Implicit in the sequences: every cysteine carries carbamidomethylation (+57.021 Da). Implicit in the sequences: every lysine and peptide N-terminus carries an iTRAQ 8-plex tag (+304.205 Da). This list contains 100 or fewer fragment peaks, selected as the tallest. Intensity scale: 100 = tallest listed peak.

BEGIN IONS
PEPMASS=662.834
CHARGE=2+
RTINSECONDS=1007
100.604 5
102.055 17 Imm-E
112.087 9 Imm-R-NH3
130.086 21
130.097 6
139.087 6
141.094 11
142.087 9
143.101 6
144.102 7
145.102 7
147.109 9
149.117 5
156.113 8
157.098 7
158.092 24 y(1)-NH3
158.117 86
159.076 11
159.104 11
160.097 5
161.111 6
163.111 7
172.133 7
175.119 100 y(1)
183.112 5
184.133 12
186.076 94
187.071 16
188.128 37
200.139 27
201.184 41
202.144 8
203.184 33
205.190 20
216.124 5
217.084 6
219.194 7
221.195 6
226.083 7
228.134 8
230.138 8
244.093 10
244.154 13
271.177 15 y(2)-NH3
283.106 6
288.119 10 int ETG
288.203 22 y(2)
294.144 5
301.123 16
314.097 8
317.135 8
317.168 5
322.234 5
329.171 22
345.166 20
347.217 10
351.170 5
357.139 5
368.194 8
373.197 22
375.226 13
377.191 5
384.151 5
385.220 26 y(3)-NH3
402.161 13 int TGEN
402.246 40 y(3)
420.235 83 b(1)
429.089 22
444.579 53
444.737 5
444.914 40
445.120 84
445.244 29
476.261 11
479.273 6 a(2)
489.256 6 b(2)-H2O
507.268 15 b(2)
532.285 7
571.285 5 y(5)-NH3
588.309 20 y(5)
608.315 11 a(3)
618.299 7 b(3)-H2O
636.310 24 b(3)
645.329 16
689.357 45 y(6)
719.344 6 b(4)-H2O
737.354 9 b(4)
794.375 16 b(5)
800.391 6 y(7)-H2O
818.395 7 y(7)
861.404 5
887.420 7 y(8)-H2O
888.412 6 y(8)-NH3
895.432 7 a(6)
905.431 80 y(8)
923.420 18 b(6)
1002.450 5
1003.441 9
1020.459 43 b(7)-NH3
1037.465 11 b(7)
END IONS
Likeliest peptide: DSETGENIR
Estimated confidence: 99%
Runners-up: none
Modifications: only the fixed ones | Elemental formula: C46[13C]7H89N16[15N]O22 | Share of listed intensity explained: 40% | Bond coverage: 8 of 8 | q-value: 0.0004 | Protein match: Stress-70 protein, mitochondrial (Hspa9, P48721) | Position in protein: 626-634 | Measured neutral mass: 1323.653 Da | Residues the ladder does not order: none

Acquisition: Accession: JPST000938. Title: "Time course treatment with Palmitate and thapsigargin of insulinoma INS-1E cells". This sample is of Rattus rattus origin. Recorded for this sample: material: INS-1E insulinoma cells; strain: INS-1E. Digested with trypsin. Which instrument and fragmentation? LTQ Orbitrap Velos and HCD.